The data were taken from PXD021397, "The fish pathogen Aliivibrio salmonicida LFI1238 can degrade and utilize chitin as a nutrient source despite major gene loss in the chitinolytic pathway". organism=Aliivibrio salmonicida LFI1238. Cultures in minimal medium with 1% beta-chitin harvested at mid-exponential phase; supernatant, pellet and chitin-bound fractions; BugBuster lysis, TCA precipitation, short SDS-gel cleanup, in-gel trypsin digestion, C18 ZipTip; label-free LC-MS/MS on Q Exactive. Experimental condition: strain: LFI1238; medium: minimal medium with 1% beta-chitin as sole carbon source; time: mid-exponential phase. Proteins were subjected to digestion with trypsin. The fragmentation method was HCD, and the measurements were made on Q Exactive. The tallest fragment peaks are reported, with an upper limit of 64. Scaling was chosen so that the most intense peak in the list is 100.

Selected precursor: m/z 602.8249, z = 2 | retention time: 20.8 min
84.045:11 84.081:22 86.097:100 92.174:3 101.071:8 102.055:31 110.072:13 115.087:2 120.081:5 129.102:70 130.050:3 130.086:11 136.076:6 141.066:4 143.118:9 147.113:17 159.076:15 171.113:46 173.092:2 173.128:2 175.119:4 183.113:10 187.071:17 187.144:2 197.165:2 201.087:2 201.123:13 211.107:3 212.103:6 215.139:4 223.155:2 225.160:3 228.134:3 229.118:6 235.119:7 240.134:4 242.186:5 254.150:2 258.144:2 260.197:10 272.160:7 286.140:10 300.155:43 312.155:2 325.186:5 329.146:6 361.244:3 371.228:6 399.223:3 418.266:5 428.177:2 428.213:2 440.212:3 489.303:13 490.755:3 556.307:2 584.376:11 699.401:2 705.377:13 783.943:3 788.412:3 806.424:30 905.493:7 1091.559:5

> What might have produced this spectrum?
#1 LGEVTTDAGTLK 99%

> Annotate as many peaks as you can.
147.113  y1
260.197  y2
361.244  y3
418.266  y4
489.303  y5
705.377  y7
806.424  y8
905.493  y9
1091.559  y11
171.113  b2
300.155  b3
399.223  b4
129.102  y1-H2O
130.086  y1-NH3
242.186  y2-H2O
788.412  y8-H2O
143.118  a2
272.160  a3
371.228  a4
141.066  internal GT-H2O
159.076  internal GT
173.128  internal VT-CO
183.113  internal VT-H2O
187.071  internal GE
187.144  internal TL-CO
201.123  internal VT
211.107  internal EV-H2O
215.139  internal TL
229.118  internal EV
286.140  internal GEV
84.045  E-H2O immonium
84.081  K-NH3 immonium
86.097  L/I immonium
102.055  E immonium

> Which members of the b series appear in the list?
b2, b3 and b4.

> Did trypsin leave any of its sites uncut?
It has none.

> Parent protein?
Lipoprotein (VSAL_I2040, B6EHR3), residues 261 to 272.

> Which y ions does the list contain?
y1, y2, y3, y4, y5, y7, y8, y9 and y11.